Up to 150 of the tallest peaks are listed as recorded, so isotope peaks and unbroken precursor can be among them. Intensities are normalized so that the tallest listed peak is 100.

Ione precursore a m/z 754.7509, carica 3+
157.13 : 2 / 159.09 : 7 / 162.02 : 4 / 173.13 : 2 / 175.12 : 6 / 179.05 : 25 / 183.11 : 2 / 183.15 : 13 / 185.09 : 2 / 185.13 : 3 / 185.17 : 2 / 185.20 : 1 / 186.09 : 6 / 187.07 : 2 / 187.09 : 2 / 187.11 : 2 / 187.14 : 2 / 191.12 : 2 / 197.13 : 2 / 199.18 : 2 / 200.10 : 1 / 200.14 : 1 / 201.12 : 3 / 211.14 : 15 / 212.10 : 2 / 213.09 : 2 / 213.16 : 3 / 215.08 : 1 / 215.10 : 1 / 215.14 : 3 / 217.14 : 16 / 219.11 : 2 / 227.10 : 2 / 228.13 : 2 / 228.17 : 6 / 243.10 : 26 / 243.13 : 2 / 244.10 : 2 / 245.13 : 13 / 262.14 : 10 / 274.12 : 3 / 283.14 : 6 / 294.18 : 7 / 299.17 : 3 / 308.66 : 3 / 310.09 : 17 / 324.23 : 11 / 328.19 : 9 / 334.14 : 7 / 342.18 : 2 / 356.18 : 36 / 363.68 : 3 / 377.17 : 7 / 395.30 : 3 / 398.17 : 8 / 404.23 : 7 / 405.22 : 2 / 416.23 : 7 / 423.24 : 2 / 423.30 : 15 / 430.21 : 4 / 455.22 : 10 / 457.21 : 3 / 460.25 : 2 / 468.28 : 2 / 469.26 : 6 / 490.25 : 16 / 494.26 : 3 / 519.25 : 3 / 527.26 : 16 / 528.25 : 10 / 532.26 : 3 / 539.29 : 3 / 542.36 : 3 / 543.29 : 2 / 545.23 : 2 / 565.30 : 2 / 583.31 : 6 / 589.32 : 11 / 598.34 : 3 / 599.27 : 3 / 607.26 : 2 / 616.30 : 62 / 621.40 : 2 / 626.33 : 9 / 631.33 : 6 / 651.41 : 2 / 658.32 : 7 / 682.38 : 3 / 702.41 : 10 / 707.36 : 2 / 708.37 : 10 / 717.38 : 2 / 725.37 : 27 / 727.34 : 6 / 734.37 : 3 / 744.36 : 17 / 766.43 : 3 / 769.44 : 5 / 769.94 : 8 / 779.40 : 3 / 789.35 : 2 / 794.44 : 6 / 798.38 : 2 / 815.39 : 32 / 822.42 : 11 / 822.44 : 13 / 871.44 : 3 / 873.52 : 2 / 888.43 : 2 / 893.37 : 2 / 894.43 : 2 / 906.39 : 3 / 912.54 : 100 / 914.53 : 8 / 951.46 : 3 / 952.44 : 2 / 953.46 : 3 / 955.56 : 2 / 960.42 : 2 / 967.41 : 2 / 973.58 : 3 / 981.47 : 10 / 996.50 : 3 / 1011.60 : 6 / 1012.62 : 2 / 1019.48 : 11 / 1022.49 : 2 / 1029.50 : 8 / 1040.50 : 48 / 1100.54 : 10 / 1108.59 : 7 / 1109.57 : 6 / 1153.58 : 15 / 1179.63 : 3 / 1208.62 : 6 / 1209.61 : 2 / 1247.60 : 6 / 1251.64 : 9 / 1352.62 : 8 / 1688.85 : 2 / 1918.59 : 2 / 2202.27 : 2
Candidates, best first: no reliable match

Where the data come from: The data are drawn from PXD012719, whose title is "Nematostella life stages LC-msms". Taxonomy: Nematostella vectensis. Enzyme used for proteolysis: trypsin. The spectra were recorded on Q Exactive. The peak lists were processed by MaxQuant, which moves fragments of known charge to their 1+ m/z.